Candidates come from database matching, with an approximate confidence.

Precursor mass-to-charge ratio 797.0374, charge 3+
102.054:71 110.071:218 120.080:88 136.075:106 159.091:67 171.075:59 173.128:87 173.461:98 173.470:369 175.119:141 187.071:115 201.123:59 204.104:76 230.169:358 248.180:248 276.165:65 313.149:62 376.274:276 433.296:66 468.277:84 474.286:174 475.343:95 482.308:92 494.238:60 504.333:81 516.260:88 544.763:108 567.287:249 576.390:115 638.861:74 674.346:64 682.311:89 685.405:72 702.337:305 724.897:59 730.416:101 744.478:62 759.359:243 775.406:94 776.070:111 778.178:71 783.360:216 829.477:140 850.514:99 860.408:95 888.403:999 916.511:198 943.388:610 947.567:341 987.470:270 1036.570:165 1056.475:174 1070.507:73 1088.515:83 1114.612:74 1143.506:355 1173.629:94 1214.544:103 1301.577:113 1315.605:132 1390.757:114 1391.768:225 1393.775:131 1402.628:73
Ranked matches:
#1 [TMT6plex]-NDGWGEVTSASIC[Carbamidomethyl]TDYQTR: 0.99
Molecular formula: C97[13C]4H154N27[15N]O37S; Theoretical neutral mass: 2388.0855 Da; Share of listed intensity explained: 54%; Taxon: Chaetomium thermophilum; Observed mass: 2388.090 Da
Labelled peaks: 102.054 -> immonium E | 136.075 -> immonium Y | 159.091 -> immonium W | 173.128 -> int(VT-CO) | 175.119 -> y1 | 187.071 -> int(GE) | 201.123 -> int(VT) | 230.169 -> intact tag | 276.165 -> y2 | 516.260 -> b3 | 567.287 -> y4 | 674.346 -> a4 | 682.311 -> y5 | 702.337 -> b4 | 759.359 -> b5 | 783.360 -> y6 | 860.408 -> a6 | 888.403 -> b6 | 943.388 -> y7 | 987.470 -> b7 | 1056.475 -> y8 | 1070.507 -> b8-H2O | 1088.515 -> b8 | 1143.506 -> y9 | 1214.544 -> y10 | 1301.577 -> y11 | 1315.605 -> b11-H2O | 1402.628 -> y12

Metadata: The sample is from Thermochaetoides thermophila. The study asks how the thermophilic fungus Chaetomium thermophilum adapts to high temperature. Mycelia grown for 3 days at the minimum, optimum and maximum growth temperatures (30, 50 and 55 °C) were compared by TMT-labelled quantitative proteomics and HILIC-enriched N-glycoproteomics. Protein cleavage by trypsin. The measurements used Q Exactive Plus as the mass spectrometer and HCD for fragmentation.